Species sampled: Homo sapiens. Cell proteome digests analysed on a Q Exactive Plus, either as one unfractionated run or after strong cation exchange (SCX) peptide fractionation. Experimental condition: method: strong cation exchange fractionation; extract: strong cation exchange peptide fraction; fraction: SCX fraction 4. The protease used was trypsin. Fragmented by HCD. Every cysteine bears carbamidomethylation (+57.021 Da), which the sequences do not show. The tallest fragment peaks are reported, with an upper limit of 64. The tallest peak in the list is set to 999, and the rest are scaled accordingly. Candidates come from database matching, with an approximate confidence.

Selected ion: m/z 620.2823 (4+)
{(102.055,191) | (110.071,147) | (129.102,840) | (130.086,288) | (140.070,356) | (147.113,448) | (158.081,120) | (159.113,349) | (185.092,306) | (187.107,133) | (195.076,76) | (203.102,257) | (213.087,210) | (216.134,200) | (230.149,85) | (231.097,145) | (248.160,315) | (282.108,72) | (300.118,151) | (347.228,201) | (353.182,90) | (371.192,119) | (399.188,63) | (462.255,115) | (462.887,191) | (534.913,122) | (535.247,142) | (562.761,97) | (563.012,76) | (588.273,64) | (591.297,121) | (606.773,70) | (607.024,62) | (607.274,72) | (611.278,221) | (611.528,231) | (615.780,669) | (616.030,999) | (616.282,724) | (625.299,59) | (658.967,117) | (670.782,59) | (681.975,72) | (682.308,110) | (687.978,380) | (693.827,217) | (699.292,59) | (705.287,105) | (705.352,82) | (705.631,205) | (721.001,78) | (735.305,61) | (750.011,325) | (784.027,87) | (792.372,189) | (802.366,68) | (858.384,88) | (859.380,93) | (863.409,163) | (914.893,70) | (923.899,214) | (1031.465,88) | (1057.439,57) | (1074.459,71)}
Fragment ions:
y1	147.113
y2	248.160
y3	347.228
y4	462.255
y5	591.297
y7	792.372
y8	863.409
y11 2+	625.299
y12 2+	693.827
y12 3+	462.887
y14 3+	534.913
y15 2+	859.380
y16 2+	923.899
y17 3+	658.967
y18 2+	1031.465
y18 3+	687.978
y19 3+	721.001
y20 3+	750.011
y20 4+	562.761
b2	231.097
y1-H2O	129.102
y1-NH3	130.086
y2-H2O	230.149
y16-H2O 2+	914.893
b2-H2O	213.087
b3-H2O	300.118
b4-H2O	399.188
b8-H2O	858.384
b10-H2O	1074.459
b12-H2O 2+	670.782
b13-H2O 2+	735.305
b19-H2O 2+	1057.439
a1	102.055
a2	203.102
precursor-H2O 4+	615.780
precursor-NH3 4+	616.030
int(SV-CO)	159.113
int(SV)	187.107
int(SK)	216.134
imm. H	110.071
y14 3+ isotope	535.247
y20 4+ isotope	563.012
precursor-NH3 4+ isotope	616.282
Putative peptide: ETSVSKEDTDHEEKASNEDVTK [very strong]
Molecular formula: C99H160N28O46 | Monoisotopic mass: 2477.1041 Da | Protein: PC4 and SFRS1-interacting protein (PSIP1, O75475) | Measured neutral mass: 2477.100 Da